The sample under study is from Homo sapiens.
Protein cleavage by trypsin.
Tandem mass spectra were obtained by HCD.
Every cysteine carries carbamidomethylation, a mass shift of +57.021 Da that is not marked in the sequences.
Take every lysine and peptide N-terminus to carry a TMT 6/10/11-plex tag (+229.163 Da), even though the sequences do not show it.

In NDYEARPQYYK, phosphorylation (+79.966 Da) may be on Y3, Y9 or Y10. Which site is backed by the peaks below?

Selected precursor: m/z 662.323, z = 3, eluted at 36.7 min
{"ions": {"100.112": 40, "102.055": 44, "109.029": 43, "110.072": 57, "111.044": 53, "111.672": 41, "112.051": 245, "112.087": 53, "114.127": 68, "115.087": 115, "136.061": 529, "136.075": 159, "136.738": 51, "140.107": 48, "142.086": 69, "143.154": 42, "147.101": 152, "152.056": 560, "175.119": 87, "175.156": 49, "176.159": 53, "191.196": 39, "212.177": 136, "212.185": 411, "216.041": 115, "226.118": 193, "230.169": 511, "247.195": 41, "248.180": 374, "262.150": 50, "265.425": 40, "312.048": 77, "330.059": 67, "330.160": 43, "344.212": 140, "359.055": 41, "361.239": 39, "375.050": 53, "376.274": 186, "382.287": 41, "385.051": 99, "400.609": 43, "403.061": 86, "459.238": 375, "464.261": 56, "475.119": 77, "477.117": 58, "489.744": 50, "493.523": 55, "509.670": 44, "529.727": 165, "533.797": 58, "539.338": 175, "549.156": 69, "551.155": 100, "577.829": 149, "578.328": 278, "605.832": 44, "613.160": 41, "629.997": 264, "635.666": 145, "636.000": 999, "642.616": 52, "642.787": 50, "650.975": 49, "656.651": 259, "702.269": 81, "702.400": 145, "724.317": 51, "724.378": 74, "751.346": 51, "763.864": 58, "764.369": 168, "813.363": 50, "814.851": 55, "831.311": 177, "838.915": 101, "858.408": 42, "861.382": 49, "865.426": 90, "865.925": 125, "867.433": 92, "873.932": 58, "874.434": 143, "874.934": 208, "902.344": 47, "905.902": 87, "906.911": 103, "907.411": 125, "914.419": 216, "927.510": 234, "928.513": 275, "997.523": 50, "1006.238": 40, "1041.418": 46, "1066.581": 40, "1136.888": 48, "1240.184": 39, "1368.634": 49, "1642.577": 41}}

The ion evidence from b(6)²⁺ at 529.727, b(4) at 831.311 and y(5) at 927.510 matches a modified Y3 and not a modification on Y9. Ion evidence (y(2) at 539.338, b(4) at 831.311 and y(5) at 927.510) fits Y3, not Y10. With the modification at Y3, the peptide reads NDY[+79.9663]EARPQYYK.

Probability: 99%
Interpreted peaks: {"intact tag": 230.169, "b(2)": 459.238, "y(5) 13C": 928.513, "p-NH3³⁺": 656.651, "y(5)": 927.510, "y(1)": 376.274, "b(4)": 831.311, "y(2)": 539.338, "b(6)²⁺": 529.727, "Y immonium": 136.075, "y(7)²⁺": 577.829, "y(3)": 702.400, "b(1)": 344.212, "Y(ph) immonium": 216.041, "b(3)": 702.269, "y(6)-NH3²⁺": 533.797, "y(9)²⁺": 763.864, "y(5)²⁺": 464.261, "R-NH3 immonium": 112.087, "b(5)": 902.344, "b(6)-NH3": 1041.418, "E immonium": 102.055, "y(6)-NH3": 1066.581}